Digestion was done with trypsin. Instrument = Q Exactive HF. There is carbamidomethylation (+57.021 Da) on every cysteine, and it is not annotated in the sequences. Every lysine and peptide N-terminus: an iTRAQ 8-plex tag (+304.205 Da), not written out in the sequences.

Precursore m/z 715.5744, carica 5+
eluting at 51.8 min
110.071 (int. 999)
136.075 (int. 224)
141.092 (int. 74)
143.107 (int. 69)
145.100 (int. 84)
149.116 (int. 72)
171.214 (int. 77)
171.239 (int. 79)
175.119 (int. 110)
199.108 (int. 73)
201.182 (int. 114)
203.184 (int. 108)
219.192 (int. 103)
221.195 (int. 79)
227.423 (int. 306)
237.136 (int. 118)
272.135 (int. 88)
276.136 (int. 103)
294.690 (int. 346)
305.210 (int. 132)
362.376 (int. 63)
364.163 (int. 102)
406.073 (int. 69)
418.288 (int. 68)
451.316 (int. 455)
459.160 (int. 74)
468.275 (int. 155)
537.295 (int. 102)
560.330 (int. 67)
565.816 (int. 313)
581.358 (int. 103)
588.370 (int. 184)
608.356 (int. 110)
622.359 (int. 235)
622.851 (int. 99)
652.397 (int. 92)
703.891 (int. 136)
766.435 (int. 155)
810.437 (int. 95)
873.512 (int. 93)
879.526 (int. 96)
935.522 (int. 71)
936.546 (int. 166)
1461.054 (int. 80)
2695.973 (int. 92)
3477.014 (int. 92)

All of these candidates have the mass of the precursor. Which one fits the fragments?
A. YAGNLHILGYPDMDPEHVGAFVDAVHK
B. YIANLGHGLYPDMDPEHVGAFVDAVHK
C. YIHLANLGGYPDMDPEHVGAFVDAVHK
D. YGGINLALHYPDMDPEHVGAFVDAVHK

The answer is B.

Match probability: 0.99
Fragment annotation: 451.316 = y1, 588.370 = y2, 294.690 = y2++, 873.512 = y5, 560.330 = y7++, 468.275 = b1, 581.358 = b2, 652.397 = b3, 766.435 = b4, 879.526 = b5, 936.546 = b6, 537.295 = b7++, 565.816 = b8++, 622.359 = b9++, 703.891 = b10++, 237.136 = internal-HV, 276.136 = internal-GAF, 364.163 = internal-PEH, 110.071 = imm H, 136.075 = imm Y, 305.210 = tag ion